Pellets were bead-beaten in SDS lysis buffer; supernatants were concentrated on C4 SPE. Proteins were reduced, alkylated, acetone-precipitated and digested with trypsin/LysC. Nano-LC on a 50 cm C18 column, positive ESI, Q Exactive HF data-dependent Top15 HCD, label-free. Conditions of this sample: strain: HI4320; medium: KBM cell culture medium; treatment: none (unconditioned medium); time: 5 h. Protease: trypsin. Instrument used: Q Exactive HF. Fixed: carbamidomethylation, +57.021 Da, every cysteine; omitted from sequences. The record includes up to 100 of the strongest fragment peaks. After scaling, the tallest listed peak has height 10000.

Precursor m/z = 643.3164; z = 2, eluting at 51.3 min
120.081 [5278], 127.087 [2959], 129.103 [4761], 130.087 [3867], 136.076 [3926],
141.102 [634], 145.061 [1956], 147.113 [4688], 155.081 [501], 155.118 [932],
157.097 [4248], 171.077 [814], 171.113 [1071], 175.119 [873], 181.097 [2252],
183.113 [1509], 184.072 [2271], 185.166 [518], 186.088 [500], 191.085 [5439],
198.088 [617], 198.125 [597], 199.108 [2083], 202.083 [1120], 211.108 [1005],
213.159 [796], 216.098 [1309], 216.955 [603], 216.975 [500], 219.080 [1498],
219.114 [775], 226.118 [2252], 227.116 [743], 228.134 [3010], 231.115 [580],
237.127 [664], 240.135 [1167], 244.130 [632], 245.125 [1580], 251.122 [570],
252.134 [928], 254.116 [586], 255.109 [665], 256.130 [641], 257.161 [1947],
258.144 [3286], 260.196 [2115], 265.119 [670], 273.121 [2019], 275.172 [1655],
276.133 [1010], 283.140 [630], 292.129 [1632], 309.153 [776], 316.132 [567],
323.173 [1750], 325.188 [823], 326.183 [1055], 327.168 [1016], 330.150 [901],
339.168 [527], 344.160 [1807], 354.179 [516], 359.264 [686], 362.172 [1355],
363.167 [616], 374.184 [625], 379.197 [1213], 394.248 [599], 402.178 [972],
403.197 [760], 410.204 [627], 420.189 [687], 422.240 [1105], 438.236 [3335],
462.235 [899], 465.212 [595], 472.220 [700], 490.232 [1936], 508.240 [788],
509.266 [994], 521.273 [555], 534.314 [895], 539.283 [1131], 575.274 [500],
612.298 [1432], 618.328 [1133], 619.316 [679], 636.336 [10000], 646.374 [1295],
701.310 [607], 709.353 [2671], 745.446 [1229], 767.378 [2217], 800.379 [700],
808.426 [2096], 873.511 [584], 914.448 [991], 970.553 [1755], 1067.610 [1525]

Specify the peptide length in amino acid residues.
12 residues in total.

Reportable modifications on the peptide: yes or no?
No modification to report.

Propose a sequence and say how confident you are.
1. VGSGAFMPTYQK, 99%

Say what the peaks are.
y5	636.336
F immonium	120.081
a2	129.103
y1	147.113
b2	157.097
Y immonium	136.076
y1-NH3	130.087
y3	438.236
y2-NH3	258.144
int. GSG-H2O	184.072
b3-H2O	226.118
y6	767.378
int. GSGA	273.121
y2-H2O	257.161
int. PTYQ	490.232
int. PTY-H2O	344.160
y2	275.172
int. PTY	362.172
int. SGA	216.098
y5-H2O	618.328
y4	539.283
int. GSG	202.083
int. GAF	276.133
y7	914.448
int. MPT	330.150
y5-NH3	619.316
b3	244.130
b4-H2O	283.140
int. SGA-H2O	198.088
int. SGAF	363.167
y4-H2O	521.273
b5-H2O	354.179
Probable second peptide in the scan: M[+15.9949]APPQVSAEVLK (2+, m/z 643.34): b2 219.080, y2 260.196, b3 316.132, y3 359.264, y6 646.374, y7 745.446, y8 873.511, y9 970.553, y10 1067.610